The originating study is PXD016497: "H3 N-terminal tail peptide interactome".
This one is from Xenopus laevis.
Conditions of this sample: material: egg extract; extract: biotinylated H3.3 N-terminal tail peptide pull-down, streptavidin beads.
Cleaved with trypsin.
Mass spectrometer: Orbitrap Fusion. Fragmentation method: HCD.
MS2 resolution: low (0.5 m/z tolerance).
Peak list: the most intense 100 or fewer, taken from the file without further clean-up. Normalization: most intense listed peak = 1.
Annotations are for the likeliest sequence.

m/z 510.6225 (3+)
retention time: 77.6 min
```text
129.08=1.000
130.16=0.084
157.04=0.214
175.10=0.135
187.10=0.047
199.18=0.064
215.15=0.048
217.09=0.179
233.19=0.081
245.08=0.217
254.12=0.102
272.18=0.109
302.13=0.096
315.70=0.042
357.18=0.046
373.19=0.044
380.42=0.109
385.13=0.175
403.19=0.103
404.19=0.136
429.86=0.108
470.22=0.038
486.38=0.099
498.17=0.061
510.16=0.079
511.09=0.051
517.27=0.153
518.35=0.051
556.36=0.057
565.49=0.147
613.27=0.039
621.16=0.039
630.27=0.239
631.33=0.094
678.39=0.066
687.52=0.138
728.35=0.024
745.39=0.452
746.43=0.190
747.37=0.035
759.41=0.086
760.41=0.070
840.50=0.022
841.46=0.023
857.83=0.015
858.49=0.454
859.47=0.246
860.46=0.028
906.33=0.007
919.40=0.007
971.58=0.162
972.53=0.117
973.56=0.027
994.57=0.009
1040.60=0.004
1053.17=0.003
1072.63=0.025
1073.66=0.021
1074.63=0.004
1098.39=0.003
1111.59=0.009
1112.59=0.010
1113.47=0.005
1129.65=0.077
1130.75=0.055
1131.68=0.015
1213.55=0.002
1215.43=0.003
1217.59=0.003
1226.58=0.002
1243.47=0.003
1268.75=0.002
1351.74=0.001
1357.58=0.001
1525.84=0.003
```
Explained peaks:
ion	m/z
a2	129.08
y7	858.49
y6	745.39
y7 M+1	859.47
y11++ or y5	630.27
b2	157.04
y6 M+1	746.43
y8	971.58
y4	517.27
y10++	565.49
y12++	687.52
y3	404.19
y1	175.10
y8 M+1	972.53
b3	272.18
y7++	429.86
b3-H2O	254.12
y8++	486.38
y10	1129.65
b10-H2O++	498.17
y10-H2O++	556.36
y10 M+1	1130.75
y4 M+1	518.35
y5++	315.70
y5-NH3	613.27
y9	1072.63
y7-NH3	841.46
y7-H2O	840.50
y9 M+1	1073.66
Proposed peptide: GVDEGTIIDILTKR (confidence 0.99)
Modifications: none
Elemental formula: C66H116N18O23
Calculated mass: 1528.8461 Da
Precursor error: -0.3 ppm
Matched intensity: 70%
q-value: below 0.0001